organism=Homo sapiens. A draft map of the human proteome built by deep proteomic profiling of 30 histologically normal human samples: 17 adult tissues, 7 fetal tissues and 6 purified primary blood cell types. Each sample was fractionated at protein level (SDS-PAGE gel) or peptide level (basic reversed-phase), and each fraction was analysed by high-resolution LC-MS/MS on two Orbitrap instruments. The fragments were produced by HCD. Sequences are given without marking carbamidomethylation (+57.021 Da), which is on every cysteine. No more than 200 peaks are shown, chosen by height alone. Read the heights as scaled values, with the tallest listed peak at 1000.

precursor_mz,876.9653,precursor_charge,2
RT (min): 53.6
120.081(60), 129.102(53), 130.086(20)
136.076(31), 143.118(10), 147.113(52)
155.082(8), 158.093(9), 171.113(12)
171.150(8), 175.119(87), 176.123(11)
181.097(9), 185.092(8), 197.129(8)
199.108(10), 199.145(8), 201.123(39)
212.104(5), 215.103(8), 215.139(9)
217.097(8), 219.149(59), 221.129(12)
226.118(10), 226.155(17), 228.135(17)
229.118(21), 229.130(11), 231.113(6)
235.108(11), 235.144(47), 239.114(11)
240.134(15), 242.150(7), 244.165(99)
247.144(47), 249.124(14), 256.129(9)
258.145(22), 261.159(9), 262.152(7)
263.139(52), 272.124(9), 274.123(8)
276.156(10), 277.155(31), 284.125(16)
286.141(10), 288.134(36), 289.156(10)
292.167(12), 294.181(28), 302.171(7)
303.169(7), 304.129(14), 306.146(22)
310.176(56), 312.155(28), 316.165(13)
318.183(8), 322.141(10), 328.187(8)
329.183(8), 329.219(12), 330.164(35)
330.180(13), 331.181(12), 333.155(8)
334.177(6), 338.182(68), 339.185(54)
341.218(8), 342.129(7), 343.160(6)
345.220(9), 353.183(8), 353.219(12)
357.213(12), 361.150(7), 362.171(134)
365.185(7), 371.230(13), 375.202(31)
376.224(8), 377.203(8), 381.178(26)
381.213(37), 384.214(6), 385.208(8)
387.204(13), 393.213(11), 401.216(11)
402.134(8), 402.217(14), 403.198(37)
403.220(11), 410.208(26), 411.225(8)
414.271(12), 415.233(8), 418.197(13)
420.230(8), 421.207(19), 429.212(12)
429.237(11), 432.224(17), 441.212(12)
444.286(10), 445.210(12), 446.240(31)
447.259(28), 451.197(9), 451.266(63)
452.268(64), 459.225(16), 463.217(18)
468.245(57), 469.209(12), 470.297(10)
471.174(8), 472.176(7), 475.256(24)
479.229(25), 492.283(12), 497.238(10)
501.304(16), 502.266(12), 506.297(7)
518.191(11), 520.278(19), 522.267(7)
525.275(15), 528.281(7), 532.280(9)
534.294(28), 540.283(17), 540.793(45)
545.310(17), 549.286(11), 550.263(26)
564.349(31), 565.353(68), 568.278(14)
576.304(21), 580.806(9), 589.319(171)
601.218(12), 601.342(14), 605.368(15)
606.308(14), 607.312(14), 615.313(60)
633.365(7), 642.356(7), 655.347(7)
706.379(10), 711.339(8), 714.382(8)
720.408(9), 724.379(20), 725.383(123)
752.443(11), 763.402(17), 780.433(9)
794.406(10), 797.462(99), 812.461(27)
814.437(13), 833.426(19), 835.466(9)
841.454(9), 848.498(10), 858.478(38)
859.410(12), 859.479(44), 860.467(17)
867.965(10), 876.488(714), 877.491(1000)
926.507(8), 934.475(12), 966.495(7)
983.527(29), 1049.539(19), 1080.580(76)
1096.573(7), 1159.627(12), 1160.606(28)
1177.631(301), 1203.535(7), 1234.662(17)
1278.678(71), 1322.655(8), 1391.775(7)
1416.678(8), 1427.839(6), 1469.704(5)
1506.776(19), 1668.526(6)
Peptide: FVDITPPGEPVNSRPK (prob. 99%)
Mods: none
Formula: C79H125N21O24
Monoisotopic mass: 1751.9206 Da
Bonds covered: 11 of 15
Labelled peaks: 147.113: y1+, 244.165: y2+, 601.342: y5+, 797.462: y7+, 926.507: y8+, 983.527: y9+, 1080.580: y10+, 540.793: y10++, 1177.631: y11+, 589.319: y11++, 1278.678: y12+, 1391.775: y13+, 247.144: b2+, 362.171: b3+, 475.256: b4+, 576.304: b5+, 129.102: y1-H2O+, 130.086: y1-NH3+, 226.155: y2-H2O+, 780.433: y7-NH3+, 966.495: y9-NH3+, 532.280: y10-NH3++, 1159.627: y11-H2O+, 1160.606: y11-NH3+, 580.806: y11-NH3++, 655.347: b6-H2O+, 219.149: a2+, 334.177: a3+, 447.259: a4+, 867.965: parent-H2O++, 284.125: internal PGE, 312.155: internal DIT-H2O, 328.187: internal VDI, 330.164: internal DIT, 353.183: internal TPPG, 381.178: internal PPGE, 429.237: internal VDIT, 120.081: imm(F)